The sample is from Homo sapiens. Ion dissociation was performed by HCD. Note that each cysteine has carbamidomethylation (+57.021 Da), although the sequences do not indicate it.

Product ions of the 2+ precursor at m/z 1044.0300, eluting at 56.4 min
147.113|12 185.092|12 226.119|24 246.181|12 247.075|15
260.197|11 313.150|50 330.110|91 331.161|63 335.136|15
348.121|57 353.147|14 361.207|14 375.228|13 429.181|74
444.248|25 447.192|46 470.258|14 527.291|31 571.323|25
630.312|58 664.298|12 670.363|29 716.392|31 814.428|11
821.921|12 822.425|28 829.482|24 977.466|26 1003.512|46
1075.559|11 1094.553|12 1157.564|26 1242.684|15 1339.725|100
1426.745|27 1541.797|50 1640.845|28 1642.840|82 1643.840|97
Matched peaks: y1 at 147.113, SP internal at 185.092, y2 at 246.181, b2 at 247.075, b3-H2O at 330.110, b3 at 348.121, y3 at 361.207, b4-H2O at 429.181, b4 at 447.192, QEVL internal at 470.258, y12 2+ at 670.363, y6 at 716.392, y7 at 829.482, y11 at 1242.684, y12 at 1339.725, y13 at 1426.745, y14 at 1541.797, y15 at 1640.845
Top candidate: N(+0.98)MTVVDSPGQEVLNQLDVK
Confidence in the match: fairly confident, 90%
Lower-ranked matches: none found
Modified residues: deamidation on N1; Chemical formula: C88H147N23O33S; Bond coverage: 12 of 18; Source protein: General transcription factor 3C polypeptide 2 (GTF3C2, Q8WUA4); Location: 19-37; Neutral mass: 2086.045 Da; Residues the ladder does not order: N1-M2, G9-V12, N14-L16